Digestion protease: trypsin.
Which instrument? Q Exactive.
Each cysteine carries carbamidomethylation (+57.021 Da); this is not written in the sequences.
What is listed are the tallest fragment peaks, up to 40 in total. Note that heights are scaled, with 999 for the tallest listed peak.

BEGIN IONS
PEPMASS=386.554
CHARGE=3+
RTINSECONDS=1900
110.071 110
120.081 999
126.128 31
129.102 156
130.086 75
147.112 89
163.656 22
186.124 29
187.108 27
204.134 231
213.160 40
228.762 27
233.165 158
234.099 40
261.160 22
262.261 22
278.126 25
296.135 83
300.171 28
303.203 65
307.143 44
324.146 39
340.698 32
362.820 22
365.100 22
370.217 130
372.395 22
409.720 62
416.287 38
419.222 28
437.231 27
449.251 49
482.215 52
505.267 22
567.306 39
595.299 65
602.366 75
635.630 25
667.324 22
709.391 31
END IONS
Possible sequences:
1. FLGTHWLVGK [0.99]
Share of listed intensity explained: 82%
Bond coverage: 7 of 9
Measured neutral mass: 1156.640 Da
Residues the ladder does not order: F1-L2, G3-T4
Fragment ions: immonium H = 110.071, immonium F = 120.081, y1-H2O = 129.102, y1-NH3 = 130.086, y1 = 147.112, y2-H2O = 186.124, y2-NH3 = 187.108, y2 = 204.134, internal LV = 213.160, a2 = 233.165, b2 = 261.160, internal GTH-H2O = 278.126, internal GTH = 296.135, b3-H2O = 300.171, y3 = 303.203, internal HW = 324.146, y6++ = 370.217, y4 = 416.287, internal HWL = 437.231, y8++ = 449.251, internal GTHW = 482.215, y5 = 602.366